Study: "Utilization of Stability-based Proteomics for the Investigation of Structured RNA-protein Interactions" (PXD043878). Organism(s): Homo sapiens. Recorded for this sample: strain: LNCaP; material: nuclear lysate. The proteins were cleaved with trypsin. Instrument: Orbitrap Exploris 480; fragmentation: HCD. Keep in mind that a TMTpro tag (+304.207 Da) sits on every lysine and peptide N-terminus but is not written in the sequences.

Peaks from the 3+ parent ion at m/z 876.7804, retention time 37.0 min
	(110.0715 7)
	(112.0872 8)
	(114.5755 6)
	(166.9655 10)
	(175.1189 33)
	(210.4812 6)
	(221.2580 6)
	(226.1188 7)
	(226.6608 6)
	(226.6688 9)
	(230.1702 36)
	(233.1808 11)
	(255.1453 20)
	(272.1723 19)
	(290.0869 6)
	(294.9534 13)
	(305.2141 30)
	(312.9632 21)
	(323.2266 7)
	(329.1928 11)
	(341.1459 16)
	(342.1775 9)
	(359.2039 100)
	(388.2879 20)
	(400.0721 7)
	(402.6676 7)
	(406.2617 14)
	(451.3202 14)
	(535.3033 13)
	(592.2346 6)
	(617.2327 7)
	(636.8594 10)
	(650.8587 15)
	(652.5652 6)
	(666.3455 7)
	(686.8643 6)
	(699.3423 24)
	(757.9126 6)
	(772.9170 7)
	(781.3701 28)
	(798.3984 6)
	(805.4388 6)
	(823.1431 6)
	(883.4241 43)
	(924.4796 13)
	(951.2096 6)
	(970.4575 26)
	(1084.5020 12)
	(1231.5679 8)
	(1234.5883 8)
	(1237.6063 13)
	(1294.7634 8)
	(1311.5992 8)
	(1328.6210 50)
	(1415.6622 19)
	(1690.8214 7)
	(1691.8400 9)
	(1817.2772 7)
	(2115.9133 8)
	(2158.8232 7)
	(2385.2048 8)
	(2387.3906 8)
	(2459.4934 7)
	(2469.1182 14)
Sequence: TEMDKSPFNSPSPQDSPR
ID confidence: 99%
Modifications: only the fixed ones | Formula: C100[13C]14H180N26[15N]4O38S | Theoretical neutral mass: 2627.3147 Da | Error: +1.8 ppm | Explained intensity: 59% | Bonds covered: 14 of 17 | Measured neutral mass: 2627.319 Da | Order not fixed by the main ion series: P11-S12, P13-D15
Matched peaks:
	(110.0715 7) "unknown"
	(112.0872 8) "Imm-R-17"
	(114.5755 6) "unknown"
	(166.9655 10) "unknown"
	(175.1189 33) "y1"
	(210.4812 6) "unknown"
	(221.2580 6) "unknown"
	(226.1188 7) "int PQ"
	(226.6608 6) "unknown"
	(226.6688 9) "unknown"
	(230.1702 36) "unknown"
	(233.1808 11) "unknown"
	(255.1453 20) "y2-17"
	(272.1723 19) "y2"
	(290.0869 6) "unknown"
	(294.9534 13) "unknown"
	(305.2141 30) "cleaved tag"
	(312.9632 21) "unknown"
	(323.2266 7) "unknown"
	(329.1928 11) "unknown"
	(341.1459 16) "int PQD"
	(342.1775 9) "y3-17"
	(359.2039 100) "y3"
	(388.2879 20) "unknown"
	(400.0721 7) "unknown"
	(402.6676 7) "unknown"
	(406.2617 14) "b1"
	(451.3202 14) "unknown"
	(535.3033 13) "b2"
	(592.2346 6) "unknown"
	(617.2327 7) "unknown"
	(636.8594 10) "unknown"
	(650.8587 15) "b6^2"
	(652.5652 6) "unknown"
	(666.3455 7) "b3"
	(686.8643 6) "unknown"
	(699.3423 24) "y6"
	(757.9126 6) "unknown"
	(772.9170 7) "b8^2"
	(781.3701 28) "b4"
	(798.3984 6) "unknown"
	(805.4388 6) "unknown"
	(823.1431 6) "unknown"
	(883.4241 43) "y8"
	(924.4796 13) "y14^2"
	(951.2096 6) "unknown"
	(970.4575 26) "y9"
	(1084.5020 12) "y10"
	(1231.5679 8) "y11"
	(1234.5883 8) "unknown"
	(1237.6063 13) "unknown"
	(1294.7634 8) "unknown"
	(1311.5992 8) "y12-17"
	(1328.6210 50) "y12"
	(1415.6622 19) "y13"
	(1690.8214 7) "unknown"
	(1691.8400 9) "unknown"
	(1817.2772 7) "unknown"
	(2115.9133 8) "unknown"
	(2158.8232 7) "unknown"
	(2385.2048 8) "unknown"
	(2387.3906 8) "unknown"
	(2459.4934 7) "unknown"
	(2469.1182 14) "unknown"